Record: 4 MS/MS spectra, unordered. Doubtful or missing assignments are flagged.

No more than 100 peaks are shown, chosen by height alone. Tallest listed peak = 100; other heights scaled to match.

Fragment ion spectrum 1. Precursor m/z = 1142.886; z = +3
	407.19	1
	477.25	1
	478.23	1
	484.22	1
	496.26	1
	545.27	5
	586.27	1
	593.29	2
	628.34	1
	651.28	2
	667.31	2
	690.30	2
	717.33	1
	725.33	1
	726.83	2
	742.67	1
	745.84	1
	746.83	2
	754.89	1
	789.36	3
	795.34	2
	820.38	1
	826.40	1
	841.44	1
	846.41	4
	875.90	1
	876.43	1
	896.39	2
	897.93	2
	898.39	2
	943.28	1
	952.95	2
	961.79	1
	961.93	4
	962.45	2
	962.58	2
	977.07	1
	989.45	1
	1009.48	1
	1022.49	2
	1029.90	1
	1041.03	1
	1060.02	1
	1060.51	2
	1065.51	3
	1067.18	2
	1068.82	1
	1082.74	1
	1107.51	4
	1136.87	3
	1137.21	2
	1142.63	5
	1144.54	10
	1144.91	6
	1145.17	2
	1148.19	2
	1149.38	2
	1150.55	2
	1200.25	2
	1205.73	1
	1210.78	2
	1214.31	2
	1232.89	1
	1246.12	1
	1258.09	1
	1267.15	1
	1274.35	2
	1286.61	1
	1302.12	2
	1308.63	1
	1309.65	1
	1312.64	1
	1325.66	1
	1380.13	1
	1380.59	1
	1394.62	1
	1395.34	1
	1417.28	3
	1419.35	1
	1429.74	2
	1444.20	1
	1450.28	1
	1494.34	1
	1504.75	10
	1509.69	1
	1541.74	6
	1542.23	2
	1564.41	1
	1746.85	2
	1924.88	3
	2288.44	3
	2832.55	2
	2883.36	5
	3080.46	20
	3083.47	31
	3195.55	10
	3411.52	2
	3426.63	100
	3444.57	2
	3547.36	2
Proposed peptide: MTIPTPGQDQDAHSTTLQPVGLELTETSDSTR - 90%
Calculated monoisotopic mass: 3425.6257 Da | From protein: Leucine rich repeat containing 37A (Lrrc37a, B1AWG4)
Ions assigned: p at 3426.63 | y14 at 1504.75 | y27 at 2883.36 | b18 2+ at 961.93 | p-H2O 3+ at 1136.87 | y30 3+ at 1065.51 | y7 at 795.34 | b18-H2O 2+ at 952.95 | y8 at 896.39 | b17 2+ at 897.93 | y9 at 1009.48 | b20 2+ at 1060.02 | b8 at 826.40 | y12 at 1308.63 | y4 at 478.23

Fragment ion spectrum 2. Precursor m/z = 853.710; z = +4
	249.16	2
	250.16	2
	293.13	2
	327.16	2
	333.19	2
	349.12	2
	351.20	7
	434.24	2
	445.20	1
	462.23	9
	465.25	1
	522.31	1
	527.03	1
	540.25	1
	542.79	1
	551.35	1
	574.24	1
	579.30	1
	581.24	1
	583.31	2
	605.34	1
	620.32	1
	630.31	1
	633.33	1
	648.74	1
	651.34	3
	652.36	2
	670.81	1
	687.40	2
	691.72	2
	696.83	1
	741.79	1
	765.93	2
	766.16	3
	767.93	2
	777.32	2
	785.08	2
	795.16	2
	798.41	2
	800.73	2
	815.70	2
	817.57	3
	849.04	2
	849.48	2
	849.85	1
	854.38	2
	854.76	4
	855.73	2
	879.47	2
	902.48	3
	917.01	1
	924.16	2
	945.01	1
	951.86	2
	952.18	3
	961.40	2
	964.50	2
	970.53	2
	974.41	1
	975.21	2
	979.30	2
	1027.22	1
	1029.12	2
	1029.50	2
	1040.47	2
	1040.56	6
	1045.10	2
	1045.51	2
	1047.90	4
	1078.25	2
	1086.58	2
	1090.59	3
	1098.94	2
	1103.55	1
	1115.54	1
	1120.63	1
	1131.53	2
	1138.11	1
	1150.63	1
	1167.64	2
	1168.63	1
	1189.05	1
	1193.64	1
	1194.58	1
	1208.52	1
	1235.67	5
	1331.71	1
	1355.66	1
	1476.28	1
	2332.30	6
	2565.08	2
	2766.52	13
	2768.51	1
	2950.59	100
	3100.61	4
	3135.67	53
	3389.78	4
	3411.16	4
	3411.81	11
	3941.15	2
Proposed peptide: YLGQPSPVTHPHLLRPGEVTPGLSQVEYALR - 90%
Calculated monoisotopic mass: 3410.8099 Da | From protein: Xaa-Pro aminopeptidase 3 (Xpnpep3, B7ZMP1)
Ions assigned: y27 at 2950.59 | y29 at 3135.67 | y25 at 2766.52 | p at 3411.81 | b4 at 462.23 | y21 at 2332.30 | y19-H2O 2+ at 1040.56 | y5 at 651.34 | b20 2+ at 1090.59 | b22 2+ at 1167.64 | y26 3+ at 951.86 | a2 at 249.16 | b4-NH3 at 445.20 | y5-H2O at 633.33 | b17-H2O 2+ at 917.01 | b25 2+ at 1331.71 | y4 at 522.31

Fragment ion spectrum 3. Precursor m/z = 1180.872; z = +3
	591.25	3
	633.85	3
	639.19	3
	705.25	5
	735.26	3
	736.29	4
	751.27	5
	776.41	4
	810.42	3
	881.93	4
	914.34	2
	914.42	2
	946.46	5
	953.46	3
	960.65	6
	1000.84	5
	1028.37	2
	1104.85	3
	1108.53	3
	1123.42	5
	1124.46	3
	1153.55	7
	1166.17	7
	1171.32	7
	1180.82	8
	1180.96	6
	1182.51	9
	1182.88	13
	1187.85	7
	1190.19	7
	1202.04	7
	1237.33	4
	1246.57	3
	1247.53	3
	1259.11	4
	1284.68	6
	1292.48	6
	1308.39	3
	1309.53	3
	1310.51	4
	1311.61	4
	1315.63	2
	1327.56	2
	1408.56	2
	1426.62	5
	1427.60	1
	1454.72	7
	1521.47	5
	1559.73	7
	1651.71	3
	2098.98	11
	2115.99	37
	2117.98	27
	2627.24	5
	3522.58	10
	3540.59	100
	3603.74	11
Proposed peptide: ETC(cam)SC(cam)LYNINAVPEEPHTIQQDMLC(cam)AGYVK - 60%
Ions assigned: p at 3540.59 | y18 at 2115.99 | y18-NH3 at 2098.98 | b6 at 751.27 | y23 at 2627.24 | y7 at 810.42 | b9-NH3 at 1124.46 | b11-NH3 at 1309.53 | b14 at 1651.71 | b12-NH3 at 1408.56 | b7 at 914.34 | b8 at 1028.37

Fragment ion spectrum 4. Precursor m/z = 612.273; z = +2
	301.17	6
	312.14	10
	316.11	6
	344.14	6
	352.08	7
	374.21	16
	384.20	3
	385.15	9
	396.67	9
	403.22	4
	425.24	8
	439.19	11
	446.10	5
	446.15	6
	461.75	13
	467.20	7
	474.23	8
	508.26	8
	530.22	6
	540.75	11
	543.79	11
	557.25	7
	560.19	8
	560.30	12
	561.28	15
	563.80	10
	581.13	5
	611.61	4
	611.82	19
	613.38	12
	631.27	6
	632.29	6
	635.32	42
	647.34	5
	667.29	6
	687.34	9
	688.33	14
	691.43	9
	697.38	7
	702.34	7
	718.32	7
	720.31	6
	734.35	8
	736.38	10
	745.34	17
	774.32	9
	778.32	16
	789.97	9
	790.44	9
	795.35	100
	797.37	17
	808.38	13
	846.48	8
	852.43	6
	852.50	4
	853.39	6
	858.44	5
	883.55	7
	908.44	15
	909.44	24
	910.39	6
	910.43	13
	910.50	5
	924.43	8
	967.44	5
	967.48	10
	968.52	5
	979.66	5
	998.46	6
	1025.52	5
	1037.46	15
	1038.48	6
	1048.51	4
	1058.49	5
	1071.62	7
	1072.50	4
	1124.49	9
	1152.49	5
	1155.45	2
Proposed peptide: ADELC(cam)TMVER - 99%
Calculated monoisotopic mass: 1222.5322 Da | From protein: Testis-specific serine kinase substrate (Tsks, O54887)
Ions assigned: y6 at 795.35 | y5 at 635.32 | y6-NH3 at 778.32 | y7 at 908.44 | y8 at 1037.46 | b3 at 316.11 | y9 at 1152.49 | y3 at 403.22

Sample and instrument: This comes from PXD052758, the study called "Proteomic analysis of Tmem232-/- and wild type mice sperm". This sample is of Mus musculus origin. Cleavage enzyme: trypsin. Run on timsTOF Pro. Peaks come from MaxQuant's processed lists, in which most multiply charged fragments are given as 1+.